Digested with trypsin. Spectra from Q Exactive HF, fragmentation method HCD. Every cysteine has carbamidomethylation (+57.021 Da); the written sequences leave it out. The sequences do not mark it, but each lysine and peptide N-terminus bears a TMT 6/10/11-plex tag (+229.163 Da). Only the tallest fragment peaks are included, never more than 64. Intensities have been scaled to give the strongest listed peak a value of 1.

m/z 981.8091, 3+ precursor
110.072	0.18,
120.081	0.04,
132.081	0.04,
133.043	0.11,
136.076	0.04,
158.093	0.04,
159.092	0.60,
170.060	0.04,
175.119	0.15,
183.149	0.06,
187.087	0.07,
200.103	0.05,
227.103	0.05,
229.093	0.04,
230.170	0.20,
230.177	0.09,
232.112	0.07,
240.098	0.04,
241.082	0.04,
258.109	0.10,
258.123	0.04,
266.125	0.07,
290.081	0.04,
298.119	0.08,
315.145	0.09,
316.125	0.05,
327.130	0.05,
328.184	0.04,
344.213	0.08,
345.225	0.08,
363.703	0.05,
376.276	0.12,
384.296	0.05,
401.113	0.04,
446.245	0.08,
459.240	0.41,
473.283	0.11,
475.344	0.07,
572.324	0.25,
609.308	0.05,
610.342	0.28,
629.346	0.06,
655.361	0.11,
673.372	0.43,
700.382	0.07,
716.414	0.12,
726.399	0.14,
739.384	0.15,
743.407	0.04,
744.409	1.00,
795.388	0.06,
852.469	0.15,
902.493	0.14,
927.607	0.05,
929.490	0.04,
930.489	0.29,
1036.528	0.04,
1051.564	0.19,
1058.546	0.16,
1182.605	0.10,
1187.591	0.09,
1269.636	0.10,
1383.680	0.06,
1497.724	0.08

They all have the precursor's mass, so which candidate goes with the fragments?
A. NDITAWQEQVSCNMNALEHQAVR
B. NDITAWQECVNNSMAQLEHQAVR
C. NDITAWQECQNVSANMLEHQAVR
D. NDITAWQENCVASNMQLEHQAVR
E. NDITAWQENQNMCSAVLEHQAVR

NDITAWQECVNNSMAQLEHQAVR, choice B. Matched b and y ions: 14 for A, 19 for B, 14 for C, 15 for D and 15 for E.

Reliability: firm
Fragment ions: 110.072 [imm H]; 133.043 [imm C(cam)]; 158.093 [y1-NH3]; 159.092 [imm W]; 175.119 [y1]; 200.103 [internal AQ]; 229.093 [internal NN]; 230.170 [cleaved tag]; 240.098 [internal QE-H2O]; 258.109 [internal QE]; 258.123 [internal AW]; 266.125 [internal HQ]; 290.081 [internal EC]; 315.145 [internal WQ]; 316.125 [internal NNS]; 344.213 [b1]; 345.225 [y3]; 459.240 [b2]; 473.283 [y4]; 572.324 [b3]; 610.342 [y5]; 655.361 [b4-H2O]; 673.372 [b4]; 716.414 [a5]; 726.399 [b5-H2O]; 739.384 [y6]; 744.409 [b5]; 852.469 [y7]; 902.493 [a6]; 930.489 [b6]; 1051.564 [y9]; 1058.546 [b7]; 1182.605 [y10]; 1187.591 [b8]; 1269.636 [y11]; 1383.680 [y12]; 1497.724 [y13]